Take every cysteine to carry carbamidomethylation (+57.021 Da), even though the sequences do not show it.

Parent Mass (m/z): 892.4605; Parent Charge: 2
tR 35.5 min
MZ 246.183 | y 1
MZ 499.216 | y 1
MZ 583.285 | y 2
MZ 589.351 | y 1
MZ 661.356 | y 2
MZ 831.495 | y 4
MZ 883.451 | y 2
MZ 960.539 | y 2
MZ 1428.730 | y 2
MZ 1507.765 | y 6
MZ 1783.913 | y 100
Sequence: YIGEFDVEKNTLEVK [very likely]
Formula: C81H126N18O27
Mass error: +1.4 ppm
Explained intensity: 95%
Backbone bonds with an ion: 6 of 14
Fragment annotation: y2 at 246.183; y5 at 589.351; y7 at 831.495; y8 at 960.539; y11++ at 661.356; y13 at 1507.765; p-H2O++ at 883.451; p at 1783.913

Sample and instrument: Species: Flavobacterium johnsoniae. The sample was digested using trypsin. Spectra were acquired on timsTOF Pro.